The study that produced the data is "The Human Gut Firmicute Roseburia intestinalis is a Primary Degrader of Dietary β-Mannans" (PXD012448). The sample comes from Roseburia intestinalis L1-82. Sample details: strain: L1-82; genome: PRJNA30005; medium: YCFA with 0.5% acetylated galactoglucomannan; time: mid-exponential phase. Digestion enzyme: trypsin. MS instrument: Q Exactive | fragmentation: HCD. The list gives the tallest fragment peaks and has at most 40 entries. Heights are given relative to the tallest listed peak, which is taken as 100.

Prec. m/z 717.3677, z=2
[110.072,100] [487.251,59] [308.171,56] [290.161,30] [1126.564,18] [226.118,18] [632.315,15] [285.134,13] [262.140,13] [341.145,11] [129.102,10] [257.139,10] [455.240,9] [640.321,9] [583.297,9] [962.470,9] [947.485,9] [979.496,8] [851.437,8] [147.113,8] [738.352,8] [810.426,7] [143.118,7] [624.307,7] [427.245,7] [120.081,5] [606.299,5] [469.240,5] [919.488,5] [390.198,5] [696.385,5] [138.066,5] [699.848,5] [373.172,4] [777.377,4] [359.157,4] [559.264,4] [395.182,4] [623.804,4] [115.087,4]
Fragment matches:
147.113: y1
262.140: y2
390.198: y3
487.251: y4
624.307: y5
738.352: y6
851.437: y7
979.496: y8
1126.564: y9
632.315: y10++
308.171: b3
455.240: b4
583.297: b5
696.385: b6
810.426: b7
947.485: b8
129.102: y1-H2O
373.172: y3-NH3
469.240: y4-H2O
606.299: y5-H2O
962.470: y8-NH3
623.804: y10-NH3++
290.161: b3-H2O
143.118: a2
427.245: a4
919.488: a8
226.118: internal PQ
257.139: internal HF-CO
285.134: internal HF
341.145: internal PQD
110.072: imm(H)
120.081: imm(F)
Candidate sequences:
* GLHFQINHPQDK (99%)
Monoisotopic mass: 1432.7211 Da; Share of listed intensity explained: 93%; Bond coverage: 10 of 11; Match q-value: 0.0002; Protein match: dTDP-4-dehydrorhamnose 3,5-epimerase (rfbC, C7G9J8); Location: 64-75; Residues whose order the peaks leave open: G1-L2